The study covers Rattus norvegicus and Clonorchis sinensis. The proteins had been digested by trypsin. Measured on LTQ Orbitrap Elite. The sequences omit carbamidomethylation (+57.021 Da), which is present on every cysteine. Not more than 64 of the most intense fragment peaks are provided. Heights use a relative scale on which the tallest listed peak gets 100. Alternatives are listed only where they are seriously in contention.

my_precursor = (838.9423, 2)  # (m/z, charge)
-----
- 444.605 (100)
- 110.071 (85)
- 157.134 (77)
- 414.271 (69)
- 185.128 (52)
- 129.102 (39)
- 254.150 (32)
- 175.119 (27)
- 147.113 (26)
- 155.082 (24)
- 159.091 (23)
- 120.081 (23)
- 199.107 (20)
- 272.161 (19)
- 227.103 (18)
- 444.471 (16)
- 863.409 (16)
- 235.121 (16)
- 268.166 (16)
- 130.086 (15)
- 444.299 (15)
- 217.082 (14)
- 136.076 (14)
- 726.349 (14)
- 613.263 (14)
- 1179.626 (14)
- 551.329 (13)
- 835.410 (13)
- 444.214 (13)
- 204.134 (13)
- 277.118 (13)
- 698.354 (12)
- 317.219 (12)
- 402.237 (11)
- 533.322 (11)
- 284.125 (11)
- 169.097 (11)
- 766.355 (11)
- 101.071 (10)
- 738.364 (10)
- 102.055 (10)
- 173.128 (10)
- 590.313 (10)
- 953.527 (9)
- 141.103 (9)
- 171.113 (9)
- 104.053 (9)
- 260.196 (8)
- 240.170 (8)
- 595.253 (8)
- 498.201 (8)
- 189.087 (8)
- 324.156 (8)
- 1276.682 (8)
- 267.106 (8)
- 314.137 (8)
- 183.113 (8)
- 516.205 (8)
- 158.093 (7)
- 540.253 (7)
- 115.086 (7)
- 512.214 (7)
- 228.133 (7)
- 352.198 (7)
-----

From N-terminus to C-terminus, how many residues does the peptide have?
Residues: 16.

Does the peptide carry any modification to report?
Negative.

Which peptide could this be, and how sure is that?
AISEPPEGMTIHPGLK, 0.99

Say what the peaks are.
110.071 is immonium H | 157.134 is a2 | 414.271 is y4 | 185.128 is b2 | 129.102 is y1-H2O | 254.150 is b3-H2O | 147.113 is y1 | 155.082 is internal PG | 199.107 is internal EP-CO | 272.161 is b3 | 227.103 is internal EP | 235.121 is internal HP | 268.166 is internal PGL | 130.086 is y1-NH3 | 217.082 is internal SE | 613.263 is internal PPEGMT | 1179.626 is y11 | 551.329 is y5 | 317.219 is y3 | 284.125 is internal PEG | 738.364 is y14-NH3++ | 102.055 is immonium E | 590.313 is y11++ | 953.527 is y9 | 171.113 is internal GL | 104.053 is immonium M | 260.196 is y2 | 189.087 is internal SE-CO | 324.156 is internal EPP | 1276.682 is y12 | 314.137 is internal SEP | 512.214 is internal PPEGM | 352.198 is internal TIH

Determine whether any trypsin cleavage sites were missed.
The peptide contains none.

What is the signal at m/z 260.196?
m/z 260.196, ion y2, the last 2 residues (LK), charge 1+.

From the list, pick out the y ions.
y1, y2, y3, y4, y5, y9, y11 and y12.